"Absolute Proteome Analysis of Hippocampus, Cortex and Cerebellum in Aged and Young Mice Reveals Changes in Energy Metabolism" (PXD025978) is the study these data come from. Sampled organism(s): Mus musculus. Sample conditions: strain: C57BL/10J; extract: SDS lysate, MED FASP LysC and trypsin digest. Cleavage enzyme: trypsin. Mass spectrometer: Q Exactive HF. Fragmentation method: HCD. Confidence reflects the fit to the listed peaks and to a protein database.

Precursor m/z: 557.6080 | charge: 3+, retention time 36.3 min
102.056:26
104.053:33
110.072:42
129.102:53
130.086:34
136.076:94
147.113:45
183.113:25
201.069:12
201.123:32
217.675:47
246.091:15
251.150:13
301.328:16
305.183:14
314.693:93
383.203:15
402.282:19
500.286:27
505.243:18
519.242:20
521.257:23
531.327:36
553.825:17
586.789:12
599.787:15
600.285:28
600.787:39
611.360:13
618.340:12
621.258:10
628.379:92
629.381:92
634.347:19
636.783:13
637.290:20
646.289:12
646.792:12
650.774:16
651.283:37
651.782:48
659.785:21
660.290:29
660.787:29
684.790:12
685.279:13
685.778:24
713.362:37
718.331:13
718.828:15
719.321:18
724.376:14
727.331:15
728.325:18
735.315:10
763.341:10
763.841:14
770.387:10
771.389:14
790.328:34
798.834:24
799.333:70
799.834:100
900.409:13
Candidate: MNPRQWSHISESAK, almost certain, 99%
PTMs: none; Formula: C71H111N23O22S; Bonds covered: 9 of 13; Species: Mus musculus; Neutral mass: 1669.802 Da; Stretches of unproven order: P3-R4, Q5-S7, S10-E11
Fragment assignments:
  102.056 E immonium
  104.053 M immonium
  110.072 H immonium
  129.102 y1-H2O
  130.086 y1-NH3
  147.113 y1
  201.123 y2-NH3
  246.091 b2
  305.183 y3
  519.242 b8^2
  521.257 y5
  586.789 y10^2
  634.347 y6
  713.362 y12^2
  718.331 b12-H2O^2
  718.828 b12-NH3^2
  727.331 b12^2
  770.387 y13^2
  771.389 y7
  900.409 b7